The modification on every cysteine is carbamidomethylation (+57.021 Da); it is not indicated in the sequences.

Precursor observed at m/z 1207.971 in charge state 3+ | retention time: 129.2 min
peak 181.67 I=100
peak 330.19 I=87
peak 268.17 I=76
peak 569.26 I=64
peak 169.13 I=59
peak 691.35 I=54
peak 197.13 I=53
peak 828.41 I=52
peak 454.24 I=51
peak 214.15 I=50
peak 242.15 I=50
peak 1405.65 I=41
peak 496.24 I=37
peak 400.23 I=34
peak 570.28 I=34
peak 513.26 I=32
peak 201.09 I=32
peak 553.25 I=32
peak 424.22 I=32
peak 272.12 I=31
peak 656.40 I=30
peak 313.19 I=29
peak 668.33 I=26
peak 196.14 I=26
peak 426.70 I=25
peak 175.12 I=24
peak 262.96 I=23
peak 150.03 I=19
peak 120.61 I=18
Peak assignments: 175.12 y1 +R | 400.23 y4 +PGA | 691.35 y7 +GAY | 828.41 y8 +H | 242.15 b2 +QI | 313.19 b3 +A | 513.26 b5 +EA | 424.22 b4-H2O | 496.24 b5-NH3 | 214.15 a2 | 268.17 int. GIP | 272.12 int. AEA | 569.26 int. PVAADD
Interpretation: QIAEALGAAGIPVAADDVITAGVLTAEYLHGAYPGAR [low, 60%]
Precursor neutral mass: 3620.891 Da

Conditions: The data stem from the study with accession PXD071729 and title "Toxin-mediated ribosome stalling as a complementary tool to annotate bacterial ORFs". The biological source of the sample is Mycobacterium tuberculosis H37Rv. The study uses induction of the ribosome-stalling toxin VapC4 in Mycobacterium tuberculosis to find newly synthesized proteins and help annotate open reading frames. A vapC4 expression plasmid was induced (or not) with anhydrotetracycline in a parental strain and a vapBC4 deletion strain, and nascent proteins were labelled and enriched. Digestion was done with trypsin. Data acquired on Orbitrap Eclipse.